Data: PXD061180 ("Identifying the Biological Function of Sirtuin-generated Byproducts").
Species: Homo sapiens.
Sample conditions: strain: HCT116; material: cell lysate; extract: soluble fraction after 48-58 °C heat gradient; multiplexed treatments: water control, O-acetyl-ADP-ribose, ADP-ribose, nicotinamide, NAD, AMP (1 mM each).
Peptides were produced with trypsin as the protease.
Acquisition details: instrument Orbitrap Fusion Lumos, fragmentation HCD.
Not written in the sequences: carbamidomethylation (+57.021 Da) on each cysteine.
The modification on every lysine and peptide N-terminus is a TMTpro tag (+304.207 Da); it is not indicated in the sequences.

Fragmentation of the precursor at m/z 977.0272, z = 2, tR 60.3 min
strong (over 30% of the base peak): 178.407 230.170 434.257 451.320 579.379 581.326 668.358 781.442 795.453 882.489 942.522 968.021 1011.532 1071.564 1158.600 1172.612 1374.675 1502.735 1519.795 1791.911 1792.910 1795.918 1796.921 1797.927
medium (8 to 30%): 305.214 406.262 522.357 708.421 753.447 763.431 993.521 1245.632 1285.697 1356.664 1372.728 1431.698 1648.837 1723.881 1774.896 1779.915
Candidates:
1) EFSITEFSEGAK, 0.99
Mods: only the fixed ones
Elemental formula: C76[13C]14H139N15[15N]4O28
Precursor mass error: +0.5 ppm
Backbone bonds with an ion: 11 of 11
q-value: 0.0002
Source protein: m-AAA protease-interacting protein 1, mitochondrial (MAIP1, Q8WWC4)
Location: 138-149
Taxon: Homo sapiens
Neutral mass: 1952.040 Da
Order not shown by the fragments: none
Fragment annotation:
- 305.214: cleaved tag
- 406.262: a1
- 434.257: b1
- 451.320: y1
- 522.357: y2
- 579.379: y3
- 581.326: b2
- 668.358: b3
- 708.421: y4
- 753.447: a4
- 763.431: b4-H2O
- 781.442: b4
- 795.453: y5
- 882.489: b5
- 942.522: y6
- 968.021: prec-H2O^2
- 993.521: b6-H2O
- 1011.532: b6
- 1071.564: y7
- 1158.600: b7
- 1172.612: y8
- 1245.632: b8
- 1285.697: y9
- 1356.664: b9-H2O
- 1372.728: y10
- 1374.675: b9
- 1431.698: b10
- 1502.735: b11
- 1519.795: y11